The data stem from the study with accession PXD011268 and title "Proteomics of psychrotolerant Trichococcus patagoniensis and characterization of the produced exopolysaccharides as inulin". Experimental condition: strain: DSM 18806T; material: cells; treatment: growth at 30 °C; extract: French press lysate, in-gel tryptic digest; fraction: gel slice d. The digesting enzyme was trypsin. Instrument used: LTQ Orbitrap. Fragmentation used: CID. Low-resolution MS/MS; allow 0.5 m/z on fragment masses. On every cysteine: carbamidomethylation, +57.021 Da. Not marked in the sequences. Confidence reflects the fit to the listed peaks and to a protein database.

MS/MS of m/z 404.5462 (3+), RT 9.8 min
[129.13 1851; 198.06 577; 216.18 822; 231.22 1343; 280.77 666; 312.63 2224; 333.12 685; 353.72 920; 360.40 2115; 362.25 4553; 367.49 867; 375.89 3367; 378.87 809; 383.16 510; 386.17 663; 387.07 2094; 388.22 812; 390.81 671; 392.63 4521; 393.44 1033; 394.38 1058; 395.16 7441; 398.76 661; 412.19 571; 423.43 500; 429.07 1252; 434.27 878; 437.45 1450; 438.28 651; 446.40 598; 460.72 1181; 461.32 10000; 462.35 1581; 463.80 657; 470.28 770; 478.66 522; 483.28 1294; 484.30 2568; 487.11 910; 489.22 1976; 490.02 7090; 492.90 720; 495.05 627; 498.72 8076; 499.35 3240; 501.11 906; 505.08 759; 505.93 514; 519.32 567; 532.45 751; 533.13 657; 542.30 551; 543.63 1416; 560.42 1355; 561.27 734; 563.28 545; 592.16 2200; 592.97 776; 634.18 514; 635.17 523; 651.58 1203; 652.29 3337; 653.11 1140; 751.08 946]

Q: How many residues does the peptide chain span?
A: It has 10 residues.

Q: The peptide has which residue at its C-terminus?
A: Lysine, written K.

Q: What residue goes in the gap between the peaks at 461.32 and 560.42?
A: The peaks are 99.10 apart, matching valine (V) with residue mass 99.07.

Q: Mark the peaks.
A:
m/z 129.13: y1-H2O
m/z 216.18: b2
m/z 280.77: y5^2+
m/z 360.40: y3
m/z 375.89: y9^3+ or b6^2+
m/z 434.27: y7^2+
m/z 461.32: y4
m/z 462.35: y4 isotope
m/z 498.72: y8^2+
m/z 560.42: y5
m/z 652.29: b5
m/z 653.11: b5 isotope

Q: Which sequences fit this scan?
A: SKECFVTGRK
ID confidence: 99%

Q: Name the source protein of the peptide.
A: Large ribosomal subunit protein bL28 (rpmB, A0A2T5IAH3), residues 2 to 11.

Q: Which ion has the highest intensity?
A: You are looking at y4 at m/z 461.32, which corresponds to the last 4 residues (TGRK), charge 1+.